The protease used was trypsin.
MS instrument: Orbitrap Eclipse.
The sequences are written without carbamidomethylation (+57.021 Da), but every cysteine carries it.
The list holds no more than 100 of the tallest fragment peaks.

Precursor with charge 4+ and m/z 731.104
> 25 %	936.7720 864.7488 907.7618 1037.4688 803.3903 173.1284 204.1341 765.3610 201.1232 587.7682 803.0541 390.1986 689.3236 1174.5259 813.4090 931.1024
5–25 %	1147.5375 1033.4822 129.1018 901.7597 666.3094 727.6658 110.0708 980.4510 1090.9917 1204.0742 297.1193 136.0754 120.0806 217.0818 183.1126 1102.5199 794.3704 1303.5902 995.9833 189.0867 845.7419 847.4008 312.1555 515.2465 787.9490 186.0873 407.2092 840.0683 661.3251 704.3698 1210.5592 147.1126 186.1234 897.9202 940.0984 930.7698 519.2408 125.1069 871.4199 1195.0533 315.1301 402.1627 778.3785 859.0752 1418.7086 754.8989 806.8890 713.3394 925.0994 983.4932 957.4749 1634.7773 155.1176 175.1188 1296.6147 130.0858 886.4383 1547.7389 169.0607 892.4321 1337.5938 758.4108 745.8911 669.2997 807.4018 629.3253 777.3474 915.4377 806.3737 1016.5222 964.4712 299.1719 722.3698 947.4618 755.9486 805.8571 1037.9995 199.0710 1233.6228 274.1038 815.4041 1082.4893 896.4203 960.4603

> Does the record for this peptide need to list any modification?
None to report.

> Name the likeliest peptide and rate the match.
LSEGQLIDGRLECLYHGWQFEGEGK
Estimated confidence: 99%

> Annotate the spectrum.
y1 at 147.1126, y2 at 204.1341, y4 at 390.1986, y5 at 519.2408, y6 at 666.3094, y7 at 794.3704, y8 at 980.4510, y9 at 1037.4688, y10 at 1174.5259, y10(2+) at 587.7682, y11 at 1337.5938, y11(2+) at 669.2997, y13(2+) at 805.8571, y17(2+) at 1033.4822, y17(3+) at 689.3236, y18(2+) at 1090.9917, y18(3+) at 727.6658, y19(2+) at 1147.5375, y19(3+) at 765.3610, y20(2+) at 1204.0742, y20(3+) at 803.0541, y21(3+) at 845.7419, y22(2+) at 1296.6147, y22(3+) at 864.7488, y23(3+) at 907.7618, y24(3+) at 936.7720, b2 at 201.1232, b5 at 515.2465, y1-H2O at 129.1018, y1-NH3 at 130.0858, y2-H2O at 186.1234, y7-NH3 at 777.3474, y18-NH3(2+) at 1082.4893, b2-H2O at 183.1126, b3-H2O at 312.1555, a2 at 173.1284, internal GQ at 186.0873, internal SE-CO at 189.0867, internal SE-H2O at 199.0710, internal SE at 217.0818, internal SEG at 274.1038, internal EGQ-H2O at 297.1193, internal GQL at 299.1719, internal EGQ at 315.1301, internal SEGQ at 402.1627, imm(H) at 110.0708, imm(F) at 120.0806, imm(Y) at 136.0754, y20(3+) 13C at 803.3903

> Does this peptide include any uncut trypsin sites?
1 missed: after R10.

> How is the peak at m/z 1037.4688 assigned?
You are looking at y9 at m/z 1037.4688, which corresponds to the last 9 residues (GWQFEGEGK), charge 1+.

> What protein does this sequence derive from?
Protein TIC 55, chloroplastic (TIC55, O49931, Pisum sativum), residues 151 to 175; the same sequence is also encoded elsewhere (other genes: 1).

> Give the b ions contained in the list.
b2 and b5.